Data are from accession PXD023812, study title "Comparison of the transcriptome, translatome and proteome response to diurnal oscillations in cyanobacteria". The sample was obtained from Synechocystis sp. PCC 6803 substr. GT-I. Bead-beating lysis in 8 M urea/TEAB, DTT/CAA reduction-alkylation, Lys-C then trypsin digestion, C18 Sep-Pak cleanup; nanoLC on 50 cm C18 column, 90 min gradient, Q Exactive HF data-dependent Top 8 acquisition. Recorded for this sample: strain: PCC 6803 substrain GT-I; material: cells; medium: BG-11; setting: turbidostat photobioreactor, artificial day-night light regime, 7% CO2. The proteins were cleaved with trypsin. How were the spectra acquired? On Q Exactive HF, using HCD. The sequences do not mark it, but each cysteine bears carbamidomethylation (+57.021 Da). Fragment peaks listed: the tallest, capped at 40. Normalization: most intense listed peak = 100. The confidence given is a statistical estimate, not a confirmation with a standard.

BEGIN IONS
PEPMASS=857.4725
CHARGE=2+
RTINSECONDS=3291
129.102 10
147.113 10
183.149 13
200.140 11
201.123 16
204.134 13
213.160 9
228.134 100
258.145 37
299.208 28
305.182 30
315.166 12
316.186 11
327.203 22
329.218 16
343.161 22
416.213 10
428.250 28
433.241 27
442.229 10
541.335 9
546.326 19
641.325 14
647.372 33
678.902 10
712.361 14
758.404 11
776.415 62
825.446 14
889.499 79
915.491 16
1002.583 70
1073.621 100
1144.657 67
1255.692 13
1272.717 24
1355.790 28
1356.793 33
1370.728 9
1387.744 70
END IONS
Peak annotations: 129.102 is y1-H2O, 147.113 is y1, 200.140 is a3, 204.134 is y2, 213.160 is internal LV, 228.134 is b3, 299.208 is a4, 305.182 is y3, 327.203 is b4, 343.161 is internal VDQ, 416.213 is y4-NH3, 433.241 is y4, 442.229 is b5, 546.326 is y5, 641.325 is b7, 647.372 is y6, 712.361 is b8, 758.404 is y7-H2O, 776.415 is y7, 825.446 is b9, 889.499 is y8, 1002.583 is y9, 1073.621 is y10, 1144.657 is y11, 1255.692 is y12-NH3, 1272.717 is y12, 1370.728 is y13-NH3, 1387.744 is y13
Top candidate: GGLVDQAALIETLQTGK
Probability: 99%
Elemental formula: C74H128N20O26
Calculated monoisotopic mass: 1712.9309 Da
Precursor mass error: -0.2 ppm
Share of listed intensity explained: 80%
Backbone bonds with an ion: 14 of 16
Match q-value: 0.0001